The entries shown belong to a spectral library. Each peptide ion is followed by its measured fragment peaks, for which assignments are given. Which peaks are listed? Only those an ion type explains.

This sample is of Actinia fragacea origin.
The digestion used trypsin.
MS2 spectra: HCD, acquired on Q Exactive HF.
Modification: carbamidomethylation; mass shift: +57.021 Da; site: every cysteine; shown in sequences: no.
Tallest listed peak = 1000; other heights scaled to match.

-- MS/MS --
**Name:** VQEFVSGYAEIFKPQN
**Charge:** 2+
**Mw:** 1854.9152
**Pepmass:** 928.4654
101.07:299 immonium Q
120.08:157 immonium F
136.08:192 immonium Y
211.11:159 b2-NH3
228.13:869 b2
244.09:139 y2-NH3
314.17:158 internal-AEI
357.18:1000 b3
358.17:999 y3
376.19:144 internal-EFV
405.18:153 internal-QEF
476.25:141 a4
486.26:323 y4
487.22:138 b4-NH3
504.24:368 b4
633.34:320 y5
946.50:218 y8
1109.56:124 y9
1166.58:226 y10
1253.61:391 y11
1352.69:218 y12
1499.74:125 y13
Est. probability: 99%

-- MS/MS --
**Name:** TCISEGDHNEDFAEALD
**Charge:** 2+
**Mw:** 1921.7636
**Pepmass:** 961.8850
102.05:326 immonium E
120.08:744 immonium F
247.13:624 y2
262.08:1000 b2
272.12:457 internal-AEA
375.17:292 b3
629.73:598 b11++
694.26:231 b12-H2O++
703.26:509 b12++
729.78:411 b13-H2O++
738.79:389 b13++
794.30:344 b14-H2O++
803.31:412 b14++
1143.43:210 b10
1258.46:618 b11
1405.52:575 b12
1476.56:462 b13
1605.60:448 b14
1676.63:242 b15
Est. probability: 99%

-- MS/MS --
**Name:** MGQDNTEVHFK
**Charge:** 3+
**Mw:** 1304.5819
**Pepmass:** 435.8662
101.07:155 immonium Q
102.05:189 immonium E
104.05:1000 immonium M
110.07:408 immonium H
120.08:189 immonium F
129.10:259 y1-H2O
130.09:98 y1-NH3
147.11:238 y1
161.07:58 a2
189.07:68 b2
294.18:388 y2
366.17:103 internal-EVH
384.20:67 internal-VHF
431.24:359 y3
530.31:282 y4
550.75:61 y9-NH3++
659.35:200 y5
760.40:121 y6
874.44:78 y7
972.44:58 y8-NH3
989.46:211 y8
Est. probability: 99%

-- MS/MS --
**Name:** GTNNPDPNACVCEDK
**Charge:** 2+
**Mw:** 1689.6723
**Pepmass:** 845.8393
129.10:192 y1-H2O
147.11:175 y1
255.11:95 b3-H2O
262.14:53 y2
370.13:116 b4-NH3
387.16:172 b4
546.72:167 y9++
551.21:279 y4
650.27:149 y5
652.76:133 y11++
810.31:181 y6
881.34:166 y7
1092.44:1000 y9
1207.46:116 y10
1304.52:535 y11
Est. probability: 99%

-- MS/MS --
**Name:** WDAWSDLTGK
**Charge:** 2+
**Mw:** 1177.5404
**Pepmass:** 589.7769
129.10:618 y1-H2O
130.09:306 y1-NH3
147.11:670 y1
159.09:1000 immonium W
187.11:149 y2-NH3
204.13:149 y2
302.11:314 b2
305.18:279 y3
373.15:120 b3
418.26:190 y4
533.29:122 y5
620.32:382 y6
806.40:115 y7
877.44:234 y8
992.46:178 y9
Est. probability: 99%